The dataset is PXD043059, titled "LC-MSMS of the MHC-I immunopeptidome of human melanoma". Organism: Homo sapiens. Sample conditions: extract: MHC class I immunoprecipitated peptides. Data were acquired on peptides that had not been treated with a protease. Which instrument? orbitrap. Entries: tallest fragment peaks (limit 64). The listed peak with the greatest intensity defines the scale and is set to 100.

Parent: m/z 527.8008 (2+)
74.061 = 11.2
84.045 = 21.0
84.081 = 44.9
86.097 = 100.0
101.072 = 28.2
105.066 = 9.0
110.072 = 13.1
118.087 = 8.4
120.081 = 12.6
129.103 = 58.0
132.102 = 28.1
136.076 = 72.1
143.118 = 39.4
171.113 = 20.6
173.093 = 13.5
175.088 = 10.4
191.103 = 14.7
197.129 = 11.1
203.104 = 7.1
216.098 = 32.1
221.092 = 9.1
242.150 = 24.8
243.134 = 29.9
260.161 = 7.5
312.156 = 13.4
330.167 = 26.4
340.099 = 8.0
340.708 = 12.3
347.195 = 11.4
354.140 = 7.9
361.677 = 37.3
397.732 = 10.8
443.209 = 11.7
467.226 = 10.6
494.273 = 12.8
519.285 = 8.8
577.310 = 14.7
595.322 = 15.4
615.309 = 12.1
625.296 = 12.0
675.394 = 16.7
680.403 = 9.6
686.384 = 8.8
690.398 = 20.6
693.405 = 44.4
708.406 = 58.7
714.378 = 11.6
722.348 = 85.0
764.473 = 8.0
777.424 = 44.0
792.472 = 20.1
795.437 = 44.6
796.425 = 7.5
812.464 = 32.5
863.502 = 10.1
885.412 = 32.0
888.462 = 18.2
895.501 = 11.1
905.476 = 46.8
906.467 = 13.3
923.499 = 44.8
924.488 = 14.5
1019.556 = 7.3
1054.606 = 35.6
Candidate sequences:
* KLDHTLSQI | 99%
Modifications: none
Monoisotopic mass: 1053.5819 Da
Precursor error: +4.9 ppm
Taxon: Homo sapiens
Observed mass: 1053.587 Da
Fragment annotation:
- immonium T, 74.061
- immonium Q-NH3, 84.045
- immonium K-NH3, 84.081
- immonium L/I, 86.097
- immonium Q, 101.072
- immonium H, 110.072
- y1, 132.102
- y2-H2O, 242.150
- y2-NH3, 243.134
- y2, 260.161
- y3-NH3, 330.167
- y3, 347.195
- internal DHT, 354.140
- internal LDHT, 467.226
- b4, 494.273
- prec-NH3++, 519.285
- b5-H2O, 577.310
- b5, 595.322
- b6-H2O, 690.398
- b6, 708.406
- b7-H2O, 777.424
- b7, 795.437
- a8, 895.501
- b8-NH3, 906.467
- b8, 923.499